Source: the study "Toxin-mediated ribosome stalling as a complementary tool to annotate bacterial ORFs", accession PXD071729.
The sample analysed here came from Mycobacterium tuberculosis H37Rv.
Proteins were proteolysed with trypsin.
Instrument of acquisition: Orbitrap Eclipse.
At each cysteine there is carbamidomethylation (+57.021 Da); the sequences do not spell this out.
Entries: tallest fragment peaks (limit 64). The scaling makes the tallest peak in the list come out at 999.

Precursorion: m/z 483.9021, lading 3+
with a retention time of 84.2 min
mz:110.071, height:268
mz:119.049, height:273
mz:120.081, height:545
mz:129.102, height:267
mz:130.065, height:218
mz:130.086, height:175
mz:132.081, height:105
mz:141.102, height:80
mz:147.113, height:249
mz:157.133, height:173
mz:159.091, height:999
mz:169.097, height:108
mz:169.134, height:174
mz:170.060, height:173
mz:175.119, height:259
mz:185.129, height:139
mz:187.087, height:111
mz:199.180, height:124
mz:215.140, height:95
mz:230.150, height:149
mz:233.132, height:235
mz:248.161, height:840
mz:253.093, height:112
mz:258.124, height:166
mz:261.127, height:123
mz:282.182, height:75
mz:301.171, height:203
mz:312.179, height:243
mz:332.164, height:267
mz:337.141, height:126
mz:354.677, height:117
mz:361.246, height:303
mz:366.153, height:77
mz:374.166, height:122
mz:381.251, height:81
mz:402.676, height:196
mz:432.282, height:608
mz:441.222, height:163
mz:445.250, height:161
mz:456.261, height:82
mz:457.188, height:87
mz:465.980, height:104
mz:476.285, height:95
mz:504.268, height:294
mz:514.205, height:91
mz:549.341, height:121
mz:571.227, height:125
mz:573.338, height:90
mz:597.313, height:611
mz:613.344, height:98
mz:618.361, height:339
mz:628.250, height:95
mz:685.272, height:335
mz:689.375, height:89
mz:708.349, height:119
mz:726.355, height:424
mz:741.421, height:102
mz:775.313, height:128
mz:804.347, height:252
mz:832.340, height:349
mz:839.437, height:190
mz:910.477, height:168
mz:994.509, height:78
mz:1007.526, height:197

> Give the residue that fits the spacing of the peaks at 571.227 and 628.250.
The residue mass of glycine (G) is 57.021, which matches the gap of 57.023.

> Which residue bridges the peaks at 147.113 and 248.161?
Between the peaks lies a gap of 101.048, matching threonine (T), for which the residue mass is 101.048.

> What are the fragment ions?
147.113 = y_1 +K, 248.161 = y_2 +T, 361.246 = y_3 +I, 432.282 = y_4 +A, 618.361 = y_5 +W, 994.509 = y_9, 571.227 = b_6, 628.250 = b_7 +G, 685.272 = b_8 +G, 832.340 = b_9 +F, 129.102 = y_1-H2O, 130.086 = y_1-NH3, 230.150 = y_2-H2O, 301.171 = y_5-NH3++, 804.347 = a_9, 157.133 = int(AI-CO), 185.129 = int(AI), 215.140 = int(IT), 253.093 = int(HD), 258.124 = int(WA), 110.071 = Imm-H, 120.081 = Imm-F, 159.091 = Imm-W

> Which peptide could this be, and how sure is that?
GGGFHDGGFWAITK
Chance of being right: 99%
Another precursor seems to contribute: M[Oxidation]IALPALEGVEHR, charge 3, m/z 484.59; its peaks: 175.119 = y_1, 261.127 = b_2, 312.179 = y_2, 332.164 = b_3, 441.222 = y_3, 445.250 = b_4, 597.313 = y_5, 726.355 = y_6, 839.437 = y_7, 910.477 = y_8, 1007.526 = y_9